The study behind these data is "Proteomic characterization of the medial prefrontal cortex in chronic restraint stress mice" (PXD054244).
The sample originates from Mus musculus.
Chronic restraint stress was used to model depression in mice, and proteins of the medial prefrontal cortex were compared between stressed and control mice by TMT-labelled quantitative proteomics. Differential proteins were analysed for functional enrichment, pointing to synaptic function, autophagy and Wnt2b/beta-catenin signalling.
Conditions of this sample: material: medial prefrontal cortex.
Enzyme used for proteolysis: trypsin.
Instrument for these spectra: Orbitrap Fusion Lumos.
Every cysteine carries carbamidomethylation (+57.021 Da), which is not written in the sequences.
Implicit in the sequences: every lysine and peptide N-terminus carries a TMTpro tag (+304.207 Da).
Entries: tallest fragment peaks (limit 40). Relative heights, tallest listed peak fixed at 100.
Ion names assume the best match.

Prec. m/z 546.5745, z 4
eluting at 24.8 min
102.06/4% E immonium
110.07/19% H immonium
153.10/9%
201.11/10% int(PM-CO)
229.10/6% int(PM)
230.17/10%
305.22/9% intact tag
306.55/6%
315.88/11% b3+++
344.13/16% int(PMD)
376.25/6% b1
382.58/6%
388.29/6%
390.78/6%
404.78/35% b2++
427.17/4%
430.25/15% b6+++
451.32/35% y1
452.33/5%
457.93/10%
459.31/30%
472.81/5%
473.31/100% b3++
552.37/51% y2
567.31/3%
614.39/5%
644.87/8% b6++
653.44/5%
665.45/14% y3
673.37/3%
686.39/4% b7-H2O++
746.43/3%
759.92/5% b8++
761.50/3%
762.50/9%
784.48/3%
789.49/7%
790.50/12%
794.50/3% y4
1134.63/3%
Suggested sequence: AKHPMDTEITK [very high]
Molecular formula: C78[13C]21H166N18[15N]6O27S | Precursor error: +4.0 ppm | Backbone bonds with an ion: 8 of 10 | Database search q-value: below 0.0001 | Source protein: AP-2 complex subunit alpha-2 (Ap2a2, P17427) | Residues: 856-866 | Protein's organism: Mus musculus | Measured neutral mass: 2182.269 Da | Order not fixed by the main ion series: P4-D6